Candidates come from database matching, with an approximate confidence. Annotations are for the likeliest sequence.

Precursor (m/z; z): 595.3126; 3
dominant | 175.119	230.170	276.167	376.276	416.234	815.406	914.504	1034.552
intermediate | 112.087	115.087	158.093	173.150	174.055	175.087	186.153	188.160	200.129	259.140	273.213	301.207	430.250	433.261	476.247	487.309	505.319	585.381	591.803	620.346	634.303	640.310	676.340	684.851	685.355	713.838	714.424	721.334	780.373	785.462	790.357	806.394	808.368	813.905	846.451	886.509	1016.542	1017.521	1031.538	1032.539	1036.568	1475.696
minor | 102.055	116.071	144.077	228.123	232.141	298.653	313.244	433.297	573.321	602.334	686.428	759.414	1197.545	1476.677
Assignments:
376.28	y1 +K(tmt)
505.32	y2 +E
620.35	y3 +D
684.85	y9(2+)
301.21	b1 +(tmt)-A
416.23	b2 +D
634.30	b3 +W(diox)
721.33	b4 +S
808.37	b5 +S
640.31	b9(2+)
487.31	y2-H2O
602.33	y3-H2O
759.41	y4-NH3
846.45	y5-NH3
676.34	y9-NH3(2+)
790.36	b5-H2O
273.21	a1
780.37	a5
102.06	imm. E
112.09	imm. R-NH3
230.17	cleaved tag
685.36	y9(2+) isotope
Leading candidate: (tmt)-ADW(diox)SSLSRDEK(tmt)
Match confidence: 90%
Next best: none
Theoretical neutral mass: 1782.9154 Da
Mass error: +0.3 ppm
Taxon: Mus musculus
Residues whose order the peaks leave open: L6-R8

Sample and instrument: The analysed material came from Mus musculus. Experimental condition: strain: C57BL/6 background; material: tibialis anterior muscle; health: mixed: healthy and Duchenne muscular dystrophy models; time: 16 weeks of age; multiplexed genotypes: wild type, mdx, mdx52 (3 mice each); fraction: IEF fraction 48. Proteolytic enzyme: trypsin. Instrument = Q Exactive; fragmentation = HCD.